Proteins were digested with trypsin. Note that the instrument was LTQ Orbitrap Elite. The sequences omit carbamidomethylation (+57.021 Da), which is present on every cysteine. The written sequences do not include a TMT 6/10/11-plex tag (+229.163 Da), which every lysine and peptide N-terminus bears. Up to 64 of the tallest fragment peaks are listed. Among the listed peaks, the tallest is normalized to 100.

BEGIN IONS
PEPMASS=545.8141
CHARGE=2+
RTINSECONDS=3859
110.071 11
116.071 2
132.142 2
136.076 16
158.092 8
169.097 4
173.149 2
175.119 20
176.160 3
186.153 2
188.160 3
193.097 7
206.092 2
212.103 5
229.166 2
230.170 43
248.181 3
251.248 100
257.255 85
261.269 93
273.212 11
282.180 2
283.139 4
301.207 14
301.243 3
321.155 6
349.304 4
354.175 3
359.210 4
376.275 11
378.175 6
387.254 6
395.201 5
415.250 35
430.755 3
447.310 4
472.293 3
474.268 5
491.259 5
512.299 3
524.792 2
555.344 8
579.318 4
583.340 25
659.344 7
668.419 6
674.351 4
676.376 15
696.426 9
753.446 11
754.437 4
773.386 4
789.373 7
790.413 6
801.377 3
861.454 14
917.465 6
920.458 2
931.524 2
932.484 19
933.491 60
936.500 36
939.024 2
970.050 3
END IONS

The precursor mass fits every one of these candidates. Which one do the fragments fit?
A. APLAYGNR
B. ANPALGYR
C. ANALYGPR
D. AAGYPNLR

Answer: B
For the b and y ions, the match counts are 3 for A, 11 for B, 5 for C and 3 for D.

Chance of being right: 0.99
Peaks accounted for:
- intact tag, 230.170
- b2, 415.250
- b4, 583.340
- y1, 175.119
- immonium Y, 136.076
- y6, 676.376
- b1, 301.207
- b6, 753.446
- a1, 273.212
- b5, 696.426
- a4, 555.344
- y1-17, 158.092
- y6-17, 659.344
- y7, 790.413
- y2-17, 321.155
- a2, 387.254
- y3-17, 378.175
- y4-17, 491.259
- y3, 395.201
- y5, 579.318
- y7-17, 773.386
- int NPA, 283.139
- b3, 512.299
- int PAL, 282.180